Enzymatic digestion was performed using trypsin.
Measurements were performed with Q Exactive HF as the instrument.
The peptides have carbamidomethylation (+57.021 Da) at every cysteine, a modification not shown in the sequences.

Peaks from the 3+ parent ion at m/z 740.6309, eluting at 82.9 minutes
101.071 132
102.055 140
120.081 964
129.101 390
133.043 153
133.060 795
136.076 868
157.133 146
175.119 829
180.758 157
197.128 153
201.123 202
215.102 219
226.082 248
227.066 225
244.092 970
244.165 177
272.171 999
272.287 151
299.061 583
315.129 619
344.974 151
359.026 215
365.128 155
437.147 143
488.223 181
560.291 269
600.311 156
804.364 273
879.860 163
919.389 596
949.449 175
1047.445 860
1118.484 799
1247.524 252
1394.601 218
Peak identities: {"y1 +R": 175.12, "y4 +THF": 560.29, "y6 +ED": 804.36, "y7 +D": 919.39, "y9 +GA": 1047.45, "y10 +A": 1118.48, "y11 +E": 1247.52, "y12 +F": 1394.60, "y15^2+ +GFC": 879.86, "b2 +DQ": 244.09, "b3 +A": 315.13, "b2-H2O": 226.08, "b2-NH3": 227.07, "internal-GFC": 365.13, "internal-CFE": 437.15, "imm. Q": 101.07, "imm. E": 102.06, "imm. F": 120.08, "imm. C(cam)": 133.04}
Matches:
- DQAM(ox)GFCFEAGADEDTHFR (0.99)
PTMs: oxidation on M4; Molecular formula: C93H130N26O34S2; Precursor mass error: +1.1 ppm; Intensity explained: 58%; Bonds covered: 11 of 18; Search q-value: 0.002; Observed mass: 2218.871 Da; Order not fixed by the main ion series: D1-Q2, G5-C7, G11-A12, E14-D15, T16-F18